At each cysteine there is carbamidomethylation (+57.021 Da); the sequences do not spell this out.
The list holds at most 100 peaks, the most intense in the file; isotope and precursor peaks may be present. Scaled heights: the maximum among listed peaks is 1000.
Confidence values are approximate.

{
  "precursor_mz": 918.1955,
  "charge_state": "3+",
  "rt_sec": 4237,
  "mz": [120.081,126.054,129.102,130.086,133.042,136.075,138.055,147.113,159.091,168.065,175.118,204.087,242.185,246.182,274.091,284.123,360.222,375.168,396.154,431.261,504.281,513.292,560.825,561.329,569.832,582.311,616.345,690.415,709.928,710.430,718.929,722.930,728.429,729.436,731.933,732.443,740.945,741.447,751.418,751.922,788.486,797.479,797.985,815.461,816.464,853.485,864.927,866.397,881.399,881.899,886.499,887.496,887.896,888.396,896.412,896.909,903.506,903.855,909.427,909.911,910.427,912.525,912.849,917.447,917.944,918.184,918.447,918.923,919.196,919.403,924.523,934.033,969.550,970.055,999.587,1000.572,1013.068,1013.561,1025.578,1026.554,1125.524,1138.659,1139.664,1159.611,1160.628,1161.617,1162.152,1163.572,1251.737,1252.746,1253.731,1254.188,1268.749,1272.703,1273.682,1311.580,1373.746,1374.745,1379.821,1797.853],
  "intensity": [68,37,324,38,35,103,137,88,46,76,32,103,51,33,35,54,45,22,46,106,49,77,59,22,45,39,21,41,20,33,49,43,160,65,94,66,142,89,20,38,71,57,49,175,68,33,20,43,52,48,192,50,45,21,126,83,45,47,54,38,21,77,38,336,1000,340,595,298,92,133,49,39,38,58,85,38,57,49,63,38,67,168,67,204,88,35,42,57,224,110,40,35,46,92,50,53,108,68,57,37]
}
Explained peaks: 129.102 [y1-H2O], 130.086 [y1-NH3], 133.042 [imm(C(cam))], 147.113 [y1], 242.185 [int. LK], 246.182 [y2], 360.222 [y3], 375.168 [int. TLC], 431.261 [y4], 504.281 [b10-H2O++], 513.292 [b10++], 560.825 [b11-H2O++], 561.329 [b11-H2O++ isotope], 569.832 [b11++], 690.415 [b13++], 710.430 [y7-H2O], 728.429 [y7], 729.436 [y7 isotope], 731.933 [b14-H2O++], 732.443 [b14-NH3++], 740.945 [b14++], 741.447 [b14++ isotope], 751.418 [y14++], 788.486 [b15-H2O++], 797.479 [b15++], 797.985 [b15++ isotope], 815.461 [y8], 816.464 [y8 isotope], 853.485 [b8], 886.499 [y9], 887.496 [y9 isotope], 912.525 [p-NH3+++], 924.523 [b9], 934.033 [b17++], 969.550 [b18++], 970.055 [b18++ isotope], 999.587 [y10], 1013.068 [b19++], 1013.561 [b19++ isotope], 1025.578 [b10], 1138.659 [b11], 1139.664 [b11 isotope], 1159.611 [y11], 1251.737 [b12], 1252.746 [b12 isotope], 1254.188 [b24++], 1268.749 [y24-H2O++], 1272.703 [y12], 1373.746 [y13], 1374.745 [y13 isotope], 1379.821 [b13]
Hits:
1) TPAQLRSVATILKTLCLASPTVANVK | 0.99
Elemental formula: C121H214N34O36S
Precursor mass error: -1.2 ppm
Source protein: IQ domain-containing protein N (IQCN, Q9H0B3)
Species: Homo sapiens
Measured neutral mass: 2751.565 Da
Stretches of unproven order: T1-V8, P20-V22

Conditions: The sample was taken from Homo sapiens. Proteins were cut into peptides with trypsin. The experiment used HCD for fragmentation.